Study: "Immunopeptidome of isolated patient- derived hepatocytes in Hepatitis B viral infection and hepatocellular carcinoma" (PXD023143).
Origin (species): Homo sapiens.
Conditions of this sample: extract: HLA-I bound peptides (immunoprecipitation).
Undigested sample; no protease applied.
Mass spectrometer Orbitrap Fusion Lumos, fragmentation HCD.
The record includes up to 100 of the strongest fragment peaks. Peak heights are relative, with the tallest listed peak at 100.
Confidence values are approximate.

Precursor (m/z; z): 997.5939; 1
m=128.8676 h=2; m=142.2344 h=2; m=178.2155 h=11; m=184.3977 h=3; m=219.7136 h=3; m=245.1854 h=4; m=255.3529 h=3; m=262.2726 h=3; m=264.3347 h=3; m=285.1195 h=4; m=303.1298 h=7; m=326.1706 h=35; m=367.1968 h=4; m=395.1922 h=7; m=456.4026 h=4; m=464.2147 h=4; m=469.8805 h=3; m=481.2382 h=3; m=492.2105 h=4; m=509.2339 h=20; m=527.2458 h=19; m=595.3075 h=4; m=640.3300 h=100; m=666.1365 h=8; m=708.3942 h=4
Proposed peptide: (-17.03)-QLTSNLLLI, 0.98
Modified residues: cyclisation to pyroglutamate on the N-terminus; Molecular formula: C46H80N10O14; Organism: Homo sapiens; Neutral mass: 996.587 Da; Order not fixed by the main ion series: Q1-T3, S4-N5
Peak assignments:
245.1854 → y2
285.1195 → internal TSN-18
303.1298 → internal TSN
326.1706 → b3
395.1922 → b4-18
509.2339 → b5-18
527.2458 → b5
640.3300 → b6